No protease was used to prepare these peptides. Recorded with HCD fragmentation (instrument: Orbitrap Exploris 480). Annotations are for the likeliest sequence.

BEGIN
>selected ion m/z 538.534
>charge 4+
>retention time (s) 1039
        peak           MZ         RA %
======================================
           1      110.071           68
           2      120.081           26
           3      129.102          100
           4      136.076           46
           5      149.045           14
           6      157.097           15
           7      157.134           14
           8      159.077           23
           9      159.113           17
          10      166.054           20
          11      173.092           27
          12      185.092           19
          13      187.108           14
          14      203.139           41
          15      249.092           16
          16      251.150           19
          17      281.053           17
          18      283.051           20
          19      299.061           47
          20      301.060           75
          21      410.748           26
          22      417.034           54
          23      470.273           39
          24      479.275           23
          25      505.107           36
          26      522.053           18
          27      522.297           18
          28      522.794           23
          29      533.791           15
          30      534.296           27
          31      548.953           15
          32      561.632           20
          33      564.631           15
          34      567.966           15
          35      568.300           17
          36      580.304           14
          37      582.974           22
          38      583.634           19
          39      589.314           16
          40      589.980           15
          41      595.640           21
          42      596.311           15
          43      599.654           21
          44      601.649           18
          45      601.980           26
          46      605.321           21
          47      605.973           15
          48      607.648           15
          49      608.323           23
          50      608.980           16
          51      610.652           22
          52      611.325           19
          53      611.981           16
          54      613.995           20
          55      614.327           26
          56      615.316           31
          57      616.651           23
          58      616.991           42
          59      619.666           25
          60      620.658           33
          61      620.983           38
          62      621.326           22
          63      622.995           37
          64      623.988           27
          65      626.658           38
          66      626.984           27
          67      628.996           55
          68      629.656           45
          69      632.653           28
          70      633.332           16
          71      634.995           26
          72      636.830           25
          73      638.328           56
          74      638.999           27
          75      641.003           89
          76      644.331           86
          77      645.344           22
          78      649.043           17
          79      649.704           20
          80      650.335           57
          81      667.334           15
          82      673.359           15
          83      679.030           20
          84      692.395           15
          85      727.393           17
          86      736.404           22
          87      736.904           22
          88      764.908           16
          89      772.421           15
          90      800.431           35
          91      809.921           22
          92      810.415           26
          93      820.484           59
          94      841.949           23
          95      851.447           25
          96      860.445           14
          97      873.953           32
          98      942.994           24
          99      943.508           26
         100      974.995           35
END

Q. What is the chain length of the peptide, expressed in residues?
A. The peptide is 19 residues long.

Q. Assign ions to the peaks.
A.
203.139 → y2
692.395 → b5
820.484 → b6
410.748 → b6 2+
479.275 → b7 2+
522.794 → b8 2+
636.830 → b10 2+
736.404 → b12 2+
809.921 → b13 2+
860.445 → b14 2+
607.648 → b15 3+
626.658 → b16 3+
974.995 → b17 2+
650.335 → b17 3+
470.273 → b7-H2O 2+
727.393 → b12-H2O 2+
851.447 → b14-H2O 2+
110.071 → Imm-H
136.076 → Imm-Y
736.904 → b12 2+ 13C

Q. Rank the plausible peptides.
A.
1) RLKMYKHSNNKAM[Oxidation]TTGAIA, 99%

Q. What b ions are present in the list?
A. b5, b6, b7, b8, b10, b12, b13, b14, b15, b16 and b17.

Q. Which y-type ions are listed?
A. y2.

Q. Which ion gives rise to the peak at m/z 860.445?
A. The peak at m/z 860.445 is assigned to b14 2+, which represents the first 14 residues (RLKMYKHSNNKAMT), charge 2+.